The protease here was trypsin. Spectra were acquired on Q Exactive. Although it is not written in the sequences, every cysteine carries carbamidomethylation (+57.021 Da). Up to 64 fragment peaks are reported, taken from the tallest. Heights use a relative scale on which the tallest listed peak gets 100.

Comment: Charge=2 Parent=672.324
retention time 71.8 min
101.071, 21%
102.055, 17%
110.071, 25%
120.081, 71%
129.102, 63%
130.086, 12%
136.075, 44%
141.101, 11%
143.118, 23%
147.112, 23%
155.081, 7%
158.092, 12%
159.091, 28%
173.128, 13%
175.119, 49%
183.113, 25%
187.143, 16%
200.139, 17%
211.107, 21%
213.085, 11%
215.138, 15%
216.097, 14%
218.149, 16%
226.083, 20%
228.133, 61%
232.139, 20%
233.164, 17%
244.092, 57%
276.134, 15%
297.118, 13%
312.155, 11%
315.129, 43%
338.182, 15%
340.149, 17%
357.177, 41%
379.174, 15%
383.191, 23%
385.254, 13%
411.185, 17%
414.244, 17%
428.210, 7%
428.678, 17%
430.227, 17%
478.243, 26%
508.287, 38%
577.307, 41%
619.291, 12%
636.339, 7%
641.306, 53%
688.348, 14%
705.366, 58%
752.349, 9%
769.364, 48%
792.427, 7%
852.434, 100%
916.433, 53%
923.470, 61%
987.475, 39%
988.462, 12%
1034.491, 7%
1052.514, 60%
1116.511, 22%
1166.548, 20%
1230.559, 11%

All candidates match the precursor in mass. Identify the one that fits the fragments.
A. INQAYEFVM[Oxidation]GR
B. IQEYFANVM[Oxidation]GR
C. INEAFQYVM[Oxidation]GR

Result: C, INEAFQYVM[Oxidation]GR.

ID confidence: near certain
Fragment assignments: immonium Q 101.071; immonium E 102.055; immonium F 120.081; immonium Y 136.075; y1-NH3+ 158.092; y1+ 175.119; a2+ 200.139; b2-NH3+ 211.107; b2+ 228.133; y2+ 232.139; NEA-H2O internal 297.118; NEA internal 315.129; b3-NH3+ 340.149; b3+ 357.177; y3+ 379.174; b4-NH3+ 411.185; y4-CH4SO+ 414.244; b4+ 428.210; y4+ 478.243; y5-CH4SO+ 577.307; y5+ 641.306; y6-CH4SO+ 705.366; y6+ 769.364; y7-CH4SO+ 852.434; y7+ 916.433; y8-CH4SO+ 923.470; y8+ 987.475; y9-CH4SO+ 1052.514; y9+ 1116.511; y10-CH4SO+ 1166.548; y10+ 1230.559